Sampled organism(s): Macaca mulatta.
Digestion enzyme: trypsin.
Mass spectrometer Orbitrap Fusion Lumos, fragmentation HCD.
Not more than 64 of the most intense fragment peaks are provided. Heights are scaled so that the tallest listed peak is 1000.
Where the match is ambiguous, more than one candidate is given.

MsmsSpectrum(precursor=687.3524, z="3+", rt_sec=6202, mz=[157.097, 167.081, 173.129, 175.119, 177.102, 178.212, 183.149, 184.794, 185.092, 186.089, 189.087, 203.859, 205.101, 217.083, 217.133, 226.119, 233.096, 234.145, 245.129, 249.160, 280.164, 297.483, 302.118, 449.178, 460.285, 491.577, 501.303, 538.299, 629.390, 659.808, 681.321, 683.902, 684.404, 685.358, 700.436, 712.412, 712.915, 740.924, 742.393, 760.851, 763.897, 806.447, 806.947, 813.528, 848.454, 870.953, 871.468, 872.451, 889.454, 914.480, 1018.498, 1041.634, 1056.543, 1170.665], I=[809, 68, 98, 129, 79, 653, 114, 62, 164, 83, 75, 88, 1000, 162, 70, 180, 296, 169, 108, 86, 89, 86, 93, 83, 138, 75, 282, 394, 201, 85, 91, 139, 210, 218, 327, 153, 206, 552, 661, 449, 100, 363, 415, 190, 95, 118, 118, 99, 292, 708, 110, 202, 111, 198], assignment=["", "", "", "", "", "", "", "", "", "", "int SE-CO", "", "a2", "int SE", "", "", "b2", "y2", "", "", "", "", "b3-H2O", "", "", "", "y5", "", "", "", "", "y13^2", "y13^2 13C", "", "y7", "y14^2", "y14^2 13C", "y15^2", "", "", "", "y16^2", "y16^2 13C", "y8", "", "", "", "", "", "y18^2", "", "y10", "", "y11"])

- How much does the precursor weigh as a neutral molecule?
  2059.035 Da, from (m/z − 1.00728) × 3.

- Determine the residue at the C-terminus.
  Residue: lysine (K).

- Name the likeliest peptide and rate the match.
  TMSEMGGPVEDLIAKGPISK
Chance of being right: 99%
Other contenders: -

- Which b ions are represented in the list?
  b2.

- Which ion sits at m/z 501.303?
  Ion y5 is the peak at m/z 501.303: the last 5 residues (GPISK), charge 1+.